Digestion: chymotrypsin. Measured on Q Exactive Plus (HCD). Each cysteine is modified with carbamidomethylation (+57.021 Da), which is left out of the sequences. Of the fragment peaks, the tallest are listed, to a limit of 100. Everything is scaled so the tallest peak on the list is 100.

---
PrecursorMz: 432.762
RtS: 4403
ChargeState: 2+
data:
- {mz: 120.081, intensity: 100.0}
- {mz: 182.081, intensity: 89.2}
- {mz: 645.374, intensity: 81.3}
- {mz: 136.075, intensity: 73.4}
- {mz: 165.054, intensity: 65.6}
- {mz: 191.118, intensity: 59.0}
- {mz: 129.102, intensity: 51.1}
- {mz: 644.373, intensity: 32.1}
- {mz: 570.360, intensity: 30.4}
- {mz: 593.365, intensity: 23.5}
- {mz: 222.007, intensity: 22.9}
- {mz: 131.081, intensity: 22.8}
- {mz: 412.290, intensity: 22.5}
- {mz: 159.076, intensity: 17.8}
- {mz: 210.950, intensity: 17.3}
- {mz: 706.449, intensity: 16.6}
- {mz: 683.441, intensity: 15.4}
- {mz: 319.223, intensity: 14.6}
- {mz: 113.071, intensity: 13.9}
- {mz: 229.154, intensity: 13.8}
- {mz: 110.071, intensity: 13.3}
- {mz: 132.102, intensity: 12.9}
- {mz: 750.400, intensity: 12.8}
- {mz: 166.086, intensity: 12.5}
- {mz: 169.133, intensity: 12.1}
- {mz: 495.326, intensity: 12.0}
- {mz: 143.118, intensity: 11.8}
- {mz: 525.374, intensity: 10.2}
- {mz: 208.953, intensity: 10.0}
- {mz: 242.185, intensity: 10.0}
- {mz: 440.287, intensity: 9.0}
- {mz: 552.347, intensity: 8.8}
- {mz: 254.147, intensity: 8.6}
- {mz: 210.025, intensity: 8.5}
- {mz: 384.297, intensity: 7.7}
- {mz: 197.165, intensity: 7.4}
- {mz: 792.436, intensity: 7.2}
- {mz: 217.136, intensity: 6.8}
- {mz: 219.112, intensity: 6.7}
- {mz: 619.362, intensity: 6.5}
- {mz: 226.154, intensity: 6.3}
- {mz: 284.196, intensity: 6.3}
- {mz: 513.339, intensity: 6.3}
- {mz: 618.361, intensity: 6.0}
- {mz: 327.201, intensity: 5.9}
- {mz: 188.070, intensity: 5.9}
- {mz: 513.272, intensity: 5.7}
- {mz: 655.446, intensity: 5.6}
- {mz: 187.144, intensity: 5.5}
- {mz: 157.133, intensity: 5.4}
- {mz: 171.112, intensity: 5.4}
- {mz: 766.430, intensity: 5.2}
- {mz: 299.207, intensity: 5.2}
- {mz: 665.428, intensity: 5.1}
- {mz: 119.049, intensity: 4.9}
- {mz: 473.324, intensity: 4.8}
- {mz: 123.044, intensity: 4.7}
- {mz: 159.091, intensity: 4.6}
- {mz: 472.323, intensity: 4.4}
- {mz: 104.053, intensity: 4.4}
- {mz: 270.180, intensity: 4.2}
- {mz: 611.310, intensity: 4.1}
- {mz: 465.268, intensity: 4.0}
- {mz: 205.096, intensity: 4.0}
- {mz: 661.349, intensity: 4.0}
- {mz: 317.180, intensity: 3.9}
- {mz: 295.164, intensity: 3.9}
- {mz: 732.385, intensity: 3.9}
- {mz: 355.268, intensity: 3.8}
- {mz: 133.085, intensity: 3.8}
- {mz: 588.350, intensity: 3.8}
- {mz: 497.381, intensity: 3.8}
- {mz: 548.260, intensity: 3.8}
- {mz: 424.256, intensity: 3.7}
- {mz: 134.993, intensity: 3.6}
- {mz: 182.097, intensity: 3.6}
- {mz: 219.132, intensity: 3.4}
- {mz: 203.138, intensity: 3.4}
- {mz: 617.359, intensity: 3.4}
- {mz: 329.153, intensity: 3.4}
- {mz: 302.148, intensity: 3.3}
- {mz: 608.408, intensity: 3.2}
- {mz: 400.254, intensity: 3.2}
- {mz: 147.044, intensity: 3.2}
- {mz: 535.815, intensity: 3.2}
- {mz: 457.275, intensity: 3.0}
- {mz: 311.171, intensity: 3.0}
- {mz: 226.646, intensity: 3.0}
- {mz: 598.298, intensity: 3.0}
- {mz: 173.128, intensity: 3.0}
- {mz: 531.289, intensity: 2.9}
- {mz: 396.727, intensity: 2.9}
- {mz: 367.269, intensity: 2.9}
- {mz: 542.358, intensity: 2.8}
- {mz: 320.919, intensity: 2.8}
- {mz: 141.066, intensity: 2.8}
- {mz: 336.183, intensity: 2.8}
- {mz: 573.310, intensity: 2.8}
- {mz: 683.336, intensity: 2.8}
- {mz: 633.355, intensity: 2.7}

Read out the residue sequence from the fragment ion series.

Precursor m/z = 432.762, charge = 2+, neutral mass = 863.509 Da.

y series from the C-terminal end, starting value H2O + H+ (19.018):
y1 182.081: +163.063 = Y
y2 295.164: +113.083 = L/I
y4 465.268: +170.104 = a gap (could be A + V, or G + L/I, in either order)
y5 593.365: +128.097 = K
y6 706.449: +113.084 = L/I
Last y -> MH+ (whole peptide): 158.07 = a gap (could be A + S, or G + T, in either order)

b series read N-terminus first; origin at a proton (1.007):
b2 159.076: +158.069 = a gap (could be A + S, or G + T, in either order)
b4 400.254: +241.178 = a gap (could be K + L/I, in either order)
b5 513.339: +113.085 = L/I
b6 570.360: +57.021 = G
b7 683.441: +113.081 = L/I
From the last b ion up to MH+ less water: 163.07 = Y

Combined: [158.069]LKLGLY. These steps give only the mass of each gap. L is written for L/I.

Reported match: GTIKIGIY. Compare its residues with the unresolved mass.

- GT: calculated 158.069, observed 158.069
The whole peptide comes to 863.512 Da, against 863.509 measured.

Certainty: firm
Fragment ions: 131.081 a2, 136.075 immonium Y, 141.066 b2-H2O, 159.076 b2, 182.081 y1, 254.147 b3-H2O, 284.196 internal IGI, 295.164 y2, 299.207 internal KIG, 355.268 internal IKI, 400.254 b4, 412.290 internal IKIG, 465.268 y4, 495.326 b5-H2O, 513.339 b5, 552.347 b6-H2O, 570.360 b6, 593.365 y5, 655.446 a7, 665.428 b7-H2O, 683.441 b7, 706.449 y6